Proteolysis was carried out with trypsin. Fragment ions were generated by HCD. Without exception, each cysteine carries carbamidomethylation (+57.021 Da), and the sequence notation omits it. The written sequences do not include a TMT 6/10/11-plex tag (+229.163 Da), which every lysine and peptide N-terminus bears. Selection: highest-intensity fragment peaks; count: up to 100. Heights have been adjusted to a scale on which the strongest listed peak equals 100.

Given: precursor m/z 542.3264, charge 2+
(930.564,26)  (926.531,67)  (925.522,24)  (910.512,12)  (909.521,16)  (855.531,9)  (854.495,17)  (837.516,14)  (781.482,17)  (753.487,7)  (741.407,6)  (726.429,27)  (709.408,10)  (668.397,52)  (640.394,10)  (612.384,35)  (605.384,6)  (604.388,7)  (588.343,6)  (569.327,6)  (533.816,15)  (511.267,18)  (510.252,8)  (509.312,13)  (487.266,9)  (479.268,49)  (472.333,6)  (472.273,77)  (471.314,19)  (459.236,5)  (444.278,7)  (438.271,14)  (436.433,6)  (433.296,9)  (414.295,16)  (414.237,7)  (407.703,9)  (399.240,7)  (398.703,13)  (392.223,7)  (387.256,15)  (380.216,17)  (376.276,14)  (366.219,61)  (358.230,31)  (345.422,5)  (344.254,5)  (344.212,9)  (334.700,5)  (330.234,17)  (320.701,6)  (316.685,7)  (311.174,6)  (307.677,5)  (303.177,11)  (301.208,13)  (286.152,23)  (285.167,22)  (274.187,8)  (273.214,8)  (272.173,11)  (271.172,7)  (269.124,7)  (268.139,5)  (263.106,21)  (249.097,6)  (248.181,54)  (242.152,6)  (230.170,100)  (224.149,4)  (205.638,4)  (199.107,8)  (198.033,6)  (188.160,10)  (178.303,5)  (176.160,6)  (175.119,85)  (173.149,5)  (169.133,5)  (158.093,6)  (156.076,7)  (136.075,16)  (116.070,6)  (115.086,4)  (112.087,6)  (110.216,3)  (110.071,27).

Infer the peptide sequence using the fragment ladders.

A precursor at m/z 542.3264 with charge 2+ means a neutral mass of 1082.638 Da.

Starting from water plus a proton (19.018), the y series reads from the C-terminus:
y1 175.119: +156.101 = R
y2 303.177: +128.058 = Q
y? 612.384: +309.207 = residues left unassigned
y? 726.429: +114.045 = N
From the last y ion to the whole peptide (MH+): 357.22 = Q with the terminal +229.16

b series, N-terminal residue first, counted from a proton (1.007):
b1 358.230: +357.223 = Q with the terminal +229.16
b2 472.273: +114.043 = N
b3 569.327: +97.054 = P
b4 668.397: +99.070 = V
b5 781.482: +113.085 = L/I
From the end of the b ladder to the whole peptide (MH+, less water): 284.15 = a gap (could be Q + R, in either order)

We match the spectrum to QNPVIQR, calculated mass 1082.640 Da. Telling L from I takes more than these masses.

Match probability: 95%
Assignments: R-17 immonium at 112.09, y1-17 at 158.09, y1 at 175.12, tag ion at 230.17, y2-18 at 285.17, y2-17 at 286.15, y2 at 303.18, internal NPV at 311.17, a1 at 330.23, b1 at 358.23, y3-17 at 399.24, internal PVIQ at 438.27, a2 at 444.28, b2 at 472.27, parent-17^2 at 533.82, b3 at 569.33, y5 at 612.38, b4 at 668.40, y6-17 at 709.41, y6 at 726.43, a5 at 753.49, b5 at 781.48